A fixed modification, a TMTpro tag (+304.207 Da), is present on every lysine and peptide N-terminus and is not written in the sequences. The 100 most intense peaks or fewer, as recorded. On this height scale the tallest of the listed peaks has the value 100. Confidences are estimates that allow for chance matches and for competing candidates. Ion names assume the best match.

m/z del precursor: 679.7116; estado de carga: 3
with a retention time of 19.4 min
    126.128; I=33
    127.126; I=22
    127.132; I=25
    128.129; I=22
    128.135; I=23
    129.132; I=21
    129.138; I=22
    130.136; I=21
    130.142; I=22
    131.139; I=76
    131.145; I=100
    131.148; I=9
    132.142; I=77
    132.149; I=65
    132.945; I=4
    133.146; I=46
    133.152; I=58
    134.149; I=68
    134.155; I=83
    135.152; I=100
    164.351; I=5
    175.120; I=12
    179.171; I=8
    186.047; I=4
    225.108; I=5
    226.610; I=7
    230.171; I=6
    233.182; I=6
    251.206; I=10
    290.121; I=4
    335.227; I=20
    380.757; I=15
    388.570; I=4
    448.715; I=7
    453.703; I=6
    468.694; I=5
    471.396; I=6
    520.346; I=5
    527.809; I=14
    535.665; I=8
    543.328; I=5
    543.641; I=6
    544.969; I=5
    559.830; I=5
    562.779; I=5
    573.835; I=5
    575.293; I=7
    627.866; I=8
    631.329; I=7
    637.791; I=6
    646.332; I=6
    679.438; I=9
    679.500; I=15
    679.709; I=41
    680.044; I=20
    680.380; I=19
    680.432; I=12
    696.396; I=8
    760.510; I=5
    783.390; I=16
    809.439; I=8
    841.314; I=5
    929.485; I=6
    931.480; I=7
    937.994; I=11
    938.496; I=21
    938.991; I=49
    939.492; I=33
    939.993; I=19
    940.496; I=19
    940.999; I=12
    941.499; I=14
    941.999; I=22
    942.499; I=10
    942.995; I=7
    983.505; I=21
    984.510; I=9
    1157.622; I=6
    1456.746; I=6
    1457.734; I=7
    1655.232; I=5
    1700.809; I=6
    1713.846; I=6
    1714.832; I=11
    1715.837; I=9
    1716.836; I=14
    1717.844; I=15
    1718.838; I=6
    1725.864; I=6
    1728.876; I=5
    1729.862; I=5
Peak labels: 126.13 [tag reporter], 127.13 [tag reporter], 127.13 [tag reporter], 128.13 [tag reporter], 128.14 [tag reporter], 129.13 [tag reporter], 129.14 [tag reporter], 130.14 [tag reporter], 130.14 [tag reporter], 131.14 [tag reporter], 131.15 [tag reporter], 131.15 [tag reporter], 132.14 [tag reporter], 132.15 [tag reporter], 133.15 [tag reporter], 133.15 [tag reporter], 134.15 [tag reporter], 134.16 [tag reporter], 135.15 [tag reporter], 175.12 [y1], 527.81 [b4²⁺], 575.29 [y5], 627.87 [b6²⁺], 646.33 [y6], 679.71 [precursor³⁺], 680.04 [precursor³⁺+i], 680.38 [precursor³⁺+2i], 696.40 [b7²⁺], 783.39 [y7], 809.44 [y12²⁺], 983.51 [y9], 984.51 [y9+i]
Sequence: DSKDSLHANTANR
Confidence: confident
Modified residues: only the fixed ones
Formula: C72[13C]14H143N23[15N]4O29
Theoretical neutral mass: 2036.0896 Da
Error: +11.5 ppm
Matched intensity: 66%
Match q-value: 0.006
Protein's organism: Mus musculus
Residues the ladder does not order: S2-D4, S5-L6, N9-N12

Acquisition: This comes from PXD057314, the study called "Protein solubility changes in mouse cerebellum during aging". Taxonomy: Mus musculus. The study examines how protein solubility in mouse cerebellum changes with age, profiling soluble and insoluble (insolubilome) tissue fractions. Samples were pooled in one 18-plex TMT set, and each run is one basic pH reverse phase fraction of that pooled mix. The sample: run type: fraction series; material: cerebellum; fraction: 64. The protein sample was treated with trypsin for digestion. The instrument in this experiment was Orbitrap Exploris 480; ions were fragmented by HCD.